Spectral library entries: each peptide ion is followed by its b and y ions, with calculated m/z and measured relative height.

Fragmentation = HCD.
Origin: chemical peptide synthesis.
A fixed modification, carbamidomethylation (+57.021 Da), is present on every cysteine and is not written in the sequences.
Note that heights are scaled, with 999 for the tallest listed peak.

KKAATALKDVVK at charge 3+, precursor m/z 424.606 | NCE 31
129.102	999	b2++
147.113	340	y1
200.139	20	b4++
246.181	70	y2
257.197	40	b2
286.182	40	b6++
294.689	30	y5++
328.234	10	b3
345.250	60	y3
351.231	40	y6++
386.750	30	y7++
399.271	20	b4
406.771	10	b8++
437.274	60	y8++
460.277	130	y4
464.285	90	b9++
472.792	50	y9++
500.319	40	b5
508.311	180	y10++
513.819	110	b10++
563.353	70	b11++
571.356	80	b6
572.358	270	y11++
588.372	140	y5
684.440	60	b7
701.456	70	y6
772.493	40	y7
873.540	30	y8
927.562	10	b9
944.578	20	y9
1015.615	20	y10

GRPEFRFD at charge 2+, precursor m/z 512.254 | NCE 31
134.045	40	y1
214.130	500	b2
281.113	120	y2
294.150	20	b5++
311.183	10	b3
372.201	619	b6++
405.693	539	y6++
437.214	60	y3
440.225	290	b4
445.735	230	b7++
483.743	50	y7++
584.283	310	y4
587.294	80	b5
713.325	50	y5
810.378	999	y6

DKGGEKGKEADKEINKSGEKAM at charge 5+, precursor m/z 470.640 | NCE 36
150.058	907	y1
221.095	384	y2
244.129	492	b2
311.647	307	y6++
334.173	77	b10+++
349.190	369	y3
358.172	108	b4
372.516	92	b11+++
375.694	200	y7++
400.717	77	b8++
412.220	246	y11+++
415.214	338	b12+++
432.716	307	y8++
458.228	369	b13+++
465.238	200	b9++
474.242	169	y13+++
478.233	169	y4
487.215	123	b5
489.258	630	y9++
495.923	184	b14+++
500.757	630	b10++
535.254	645	y5
553.779	492	y10++
558.270	492	b11++
576.636	215	b16+++
578.961	261	y16+++
622.286	999	y6
675.340	138	y12++
686.839	138	b13++
743.381	307	b14++
750.381	169	y7
864.424	108	y8

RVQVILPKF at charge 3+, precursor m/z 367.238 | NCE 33
166.086	160	y1
256.177	280	b2
294.181	370	y2
384.235	999	b3
391.234	669	y3
483.304	789	b4
504.318	180	y4
596.388	280	b5